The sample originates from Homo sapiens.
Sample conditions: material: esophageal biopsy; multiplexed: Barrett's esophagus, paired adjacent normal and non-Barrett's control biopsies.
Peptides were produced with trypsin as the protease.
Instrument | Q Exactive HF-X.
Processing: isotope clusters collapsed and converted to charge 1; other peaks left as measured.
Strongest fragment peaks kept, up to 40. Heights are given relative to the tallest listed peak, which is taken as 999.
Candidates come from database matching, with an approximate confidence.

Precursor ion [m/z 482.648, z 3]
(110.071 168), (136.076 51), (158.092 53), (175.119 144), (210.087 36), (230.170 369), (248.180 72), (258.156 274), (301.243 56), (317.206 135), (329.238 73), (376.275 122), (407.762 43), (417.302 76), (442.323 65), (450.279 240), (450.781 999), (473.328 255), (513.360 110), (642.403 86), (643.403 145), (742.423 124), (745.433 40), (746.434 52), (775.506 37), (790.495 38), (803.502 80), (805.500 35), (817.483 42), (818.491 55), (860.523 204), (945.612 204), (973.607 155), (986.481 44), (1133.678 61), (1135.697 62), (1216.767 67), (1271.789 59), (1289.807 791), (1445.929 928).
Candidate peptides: {"[+229.1629]-SK[+229.1629]EGIPK[+229.1629]": "90%"}
Formula: C57[13C]12H119N12[15N]3O17; Theoretical neutral mass: 1444.9222 Da; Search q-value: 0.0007; Protein's organism: Homo sapiens; Neutral mass: 1444.922 Da
Assigned peaks: intact tag = 230.170; y1 = 376.275; y2 = 473.328; a3 = 775.506; b3 = 803.502; b4 = 860.523; a5 = 945.612; b5 = 973.607; parent = 1445.929